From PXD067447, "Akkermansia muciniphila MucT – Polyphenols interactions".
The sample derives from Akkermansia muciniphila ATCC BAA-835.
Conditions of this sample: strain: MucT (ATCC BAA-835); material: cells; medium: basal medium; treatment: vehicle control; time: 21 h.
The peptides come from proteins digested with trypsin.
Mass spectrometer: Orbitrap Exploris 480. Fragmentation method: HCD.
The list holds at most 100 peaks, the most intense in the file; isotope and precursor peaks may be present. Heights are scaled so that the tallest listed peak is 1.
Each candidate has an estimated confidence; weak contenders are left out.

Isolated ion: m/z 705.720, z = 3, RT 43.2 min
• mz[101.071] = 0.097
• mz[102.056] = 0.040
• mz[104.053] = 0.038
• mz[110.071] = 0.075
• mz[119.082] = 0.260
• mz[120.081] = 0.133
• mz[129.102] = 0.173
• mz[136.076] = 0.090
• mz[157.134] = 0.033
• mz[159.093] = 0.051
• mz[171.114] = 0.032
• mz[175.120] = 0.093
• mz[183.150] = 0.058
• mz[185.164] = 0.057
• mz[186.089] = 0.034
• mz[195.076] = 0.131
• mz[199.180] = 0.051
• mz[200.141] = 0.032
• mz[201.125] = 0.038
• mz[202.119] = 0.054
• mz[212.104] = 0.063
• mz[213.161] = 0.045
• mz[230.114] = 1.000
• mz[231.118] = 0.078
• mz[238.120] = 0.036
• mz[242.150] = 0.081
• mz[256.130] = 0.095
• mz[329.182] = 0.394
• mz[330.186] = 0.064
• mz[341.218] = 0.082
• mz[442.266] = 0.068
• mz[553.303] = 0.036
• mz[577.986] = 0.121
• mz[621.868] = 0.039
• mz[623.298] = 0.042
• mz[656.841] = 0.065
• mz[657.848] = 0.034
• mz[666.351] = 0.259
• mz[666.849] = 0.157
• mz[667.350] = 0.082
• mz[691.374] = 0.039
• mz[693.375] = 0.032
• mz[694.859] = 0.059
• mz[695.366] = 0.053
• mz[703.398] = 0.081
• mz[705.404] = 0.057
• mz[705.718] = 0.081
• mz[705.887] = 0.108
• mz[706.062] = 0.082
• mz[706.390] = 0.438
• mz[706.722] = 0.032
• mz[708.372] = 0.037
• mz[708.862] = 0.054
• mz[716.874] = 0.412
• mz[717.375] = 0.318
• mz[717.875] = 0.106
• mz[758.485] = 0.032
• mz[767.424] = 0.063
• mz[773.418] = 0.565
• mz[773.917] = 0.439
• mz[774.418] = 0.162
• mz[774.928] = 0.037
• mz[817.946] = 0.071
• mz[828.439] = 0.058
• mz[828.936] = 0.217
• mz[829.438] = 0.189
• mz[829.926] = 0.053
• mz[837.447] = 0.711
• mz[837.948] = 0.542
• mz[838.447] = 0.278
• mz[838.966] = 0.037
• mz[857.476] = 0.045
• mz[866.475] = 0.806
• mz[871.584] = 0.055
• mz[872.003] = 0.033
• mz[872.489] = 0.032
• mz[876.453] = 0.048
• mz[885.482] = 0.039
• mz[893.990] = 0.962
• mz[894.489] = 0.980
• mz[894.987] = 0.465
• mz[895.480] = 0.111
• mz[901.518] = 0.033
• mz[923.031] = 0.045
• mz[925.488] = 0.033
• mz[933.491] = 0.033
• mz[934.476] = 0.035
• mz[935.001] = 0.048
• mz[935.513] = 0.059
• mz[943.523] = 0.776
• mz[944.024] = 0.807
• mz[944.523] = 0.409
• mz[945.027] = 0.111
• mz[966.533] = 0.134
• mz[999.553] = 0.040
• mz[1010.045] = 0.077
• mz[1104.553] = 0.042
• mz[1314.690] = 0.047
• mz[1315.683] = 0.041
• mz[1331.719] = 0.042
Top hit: TQVLQITPIGLMEMTRQR [high]
Modified residues: none; Chemical formula: C90H159N27O27S2; Bonds covered: 8 of 17; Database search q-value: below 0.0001; Taxon: Akkermansia muciniphila; Measured neutral mass: 2114.138 Da; Residues whose order the peaks leave open: T1-Q2, P8-E13, M14-Q17
Labelled peaks: immonium Q 101.07 | immonium E 102.06 | immonium M 104.05 | int. IG 171.11 | y1 175.12 | int. VL-28 185.16 | a2 202.12 | b2-18 212.10 | int. VL 213.16 | b2 230.11 | b2 13C 231.12 | int. LQ 242.15 | b3 329.18 | b3 13C 330.19 | int. QVL 341.22 | b4 442.27 | b5-17 553.30 | y11^2+ 666.35 | y11^2+ 13C 666.85 | y11^2+ 13C2 667.35 | y5 691.37 | precursor^3+ 705.72 | y12^2+ 716.87 | y12^2+ 13C 717.38 | y12^2+ 13C2 717.88 | b7-17 767.42 | y13^2+ 773.42 | y13^2+ 13C 773.92 | y13^2+ 13C2 774.42 | y14-18^2+ 828.44 | y14-17^2+ 828.94 | y14-17^2+ 13C 829.44 | y14^2+ 837.45 | y14^2+ 13C 837.95 | y14^2+ 13C2 838.45 | y15-17^2+ 885.48 | y15^2+ 893.99 | y15^2+ 13C 894.49 | y15^2+ 13C2 894.99 | y16^2+ 943.52 | y16^2+ 13C 944.02 | y16^2+ 13C2 944.52 | y16^2+ 13C3 945.03